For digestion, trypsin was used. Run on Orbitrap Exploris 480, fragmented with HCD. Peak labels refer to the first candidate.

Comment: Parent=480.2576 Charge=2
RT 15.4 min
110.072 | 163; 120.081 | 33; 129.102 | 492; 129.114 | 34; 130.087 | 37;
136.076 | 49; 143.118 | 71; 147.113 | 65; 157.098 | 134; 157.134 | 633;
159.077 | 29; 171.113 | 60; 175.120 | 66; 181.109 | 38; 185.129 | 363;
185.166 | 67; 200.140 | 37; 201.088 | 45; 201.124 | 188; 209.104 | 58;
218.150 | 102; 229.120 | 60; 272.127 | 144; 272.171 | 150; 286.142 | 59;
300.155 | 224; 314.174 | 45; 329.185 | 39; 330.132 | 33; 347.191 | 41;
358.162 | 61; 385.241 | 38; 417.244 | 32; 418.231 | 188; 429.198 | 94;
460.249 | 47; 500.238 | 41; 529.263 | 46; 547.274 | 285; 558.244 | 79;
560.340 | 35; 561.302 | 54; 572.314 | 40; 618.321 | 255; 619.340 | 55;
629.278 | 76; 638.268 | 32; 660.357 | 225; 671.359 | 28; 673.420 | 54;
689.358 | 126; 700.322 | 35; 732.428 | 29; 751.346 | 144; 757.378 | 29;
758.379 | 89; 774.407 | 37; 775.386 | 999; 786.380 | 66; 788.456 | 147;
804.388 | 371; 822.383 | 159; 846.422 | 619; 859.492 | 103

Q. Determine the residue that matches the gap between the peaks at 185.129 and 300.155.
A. That is a gap of 115.026, so it matches aspartate (D) (residue mass 115.027).

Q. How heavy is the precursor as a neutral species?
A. 958.501 Da, which is the difference m/z − 1.00728 multiplied by 2.

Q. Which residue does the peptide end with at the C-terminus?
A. K (lysine).

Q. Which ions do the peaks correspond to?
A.
y1 +K 147.113
y2 +A 218.150
y3 +E 347.191
y4 +A 418.231
y5 +E 547.274
y6 +I 660.357
y7 +D 775.386
y8 +A 846.422
b2 +LA 185.129
b3 +D 300.155
y1-H2O 129.102
y1-NH3 130.087
y2-H2O 200.140
y2-NH3 201.124
y3-H2O 329.185
y5-H2O 529.263
y7-H2O 757.378
a2 157.134
internal EA 201.088
internal DI 229.120
internal AEA 272.127
internal IEA 314.174
internal EAE 330.132
internal DIE 358.162
internal ADIE 429.198

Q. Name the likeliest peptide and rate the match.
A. LADIEAEAK
Reliability: 99%